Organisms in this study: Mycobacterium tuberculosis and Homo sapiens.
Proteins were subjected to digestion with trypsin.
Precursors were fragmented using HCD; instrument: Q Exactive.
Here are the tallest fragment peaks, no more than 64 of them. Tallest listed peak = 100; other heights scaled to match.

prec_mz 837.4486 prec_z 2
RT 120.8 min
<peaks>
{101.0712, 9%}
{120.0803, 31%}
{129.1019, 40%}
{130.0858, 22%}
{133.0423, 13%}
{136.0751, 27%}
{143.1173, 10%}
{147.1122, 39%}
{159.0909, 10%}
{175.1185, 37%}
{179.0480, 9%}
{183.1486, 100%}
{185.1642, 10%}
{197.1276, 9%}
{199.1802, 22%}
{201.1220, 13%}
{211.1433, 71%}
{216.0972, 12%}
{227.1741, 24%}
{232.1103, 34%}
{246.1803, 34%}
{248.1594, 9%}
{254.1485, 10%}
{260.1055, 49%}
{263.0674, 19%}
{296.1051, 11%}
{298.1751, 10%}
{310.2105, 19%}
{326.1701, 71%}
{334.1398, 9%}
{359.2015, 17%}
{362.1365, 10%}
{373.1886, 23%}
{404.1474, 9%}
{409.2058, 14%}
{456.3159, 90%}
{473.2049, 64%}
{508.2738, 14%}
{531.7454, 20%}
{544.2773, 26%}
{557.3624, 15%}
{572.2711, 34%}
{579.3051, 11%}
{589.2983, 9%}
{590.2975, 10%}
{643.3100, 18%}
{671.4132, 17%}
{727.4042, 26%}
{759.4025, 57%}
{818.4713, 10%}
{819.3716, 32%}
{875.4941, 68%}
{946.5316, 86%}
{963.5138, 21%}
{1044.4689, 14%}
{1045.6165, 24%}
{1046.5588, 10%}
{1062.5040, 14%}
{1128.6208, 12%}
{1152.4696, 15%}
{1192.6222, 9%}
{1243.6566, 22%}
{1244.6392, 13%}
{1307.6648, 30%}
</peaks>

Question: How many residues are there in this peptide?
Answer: It contains 15 residues.

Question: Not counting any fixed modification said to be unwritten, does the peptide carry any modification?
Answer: The answer is yes: carbamylation on the N-terminus and oxidation on M5.

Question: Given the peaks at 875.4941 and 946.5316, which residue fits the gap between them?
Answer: That is a gap of 71.0375, so it matches alanine (A) (residue mass 71.0371).

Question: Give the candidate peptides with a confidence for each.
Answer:
- (+43.01)-IPLDM(+15.99)VAGFNTPLVK, 0.85

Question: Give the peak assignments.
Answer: {"120.0803": "F immonium", "129.1019": "a1", "130.0858": "y1-NH3", "147.1122": "y1", "246.1803": "y2", "254.1485": "b2", "310.2105": "internal-PLV", "326.1701": "internal-PLD", "362.1365": "internal-DM(+15.99)V", "456.3159": "y4", "473.2049": "internal-PLDM(+15.99)", "557.3624": "y5", "572.2711": "internal-PLDM(+15.99)V", "643.3100": "internal-PLDM(+15.99)VA", "671.4132": "y6", "727.4042": "y14-CH4SO^2", "759.4025": "y14^2", "818.4713": "y7", "875.4941": "y8", "946.5316": "y9", "1192.6222": "y11", "1243.6566": "y12-CH4SO", "1307.6648": "y12"}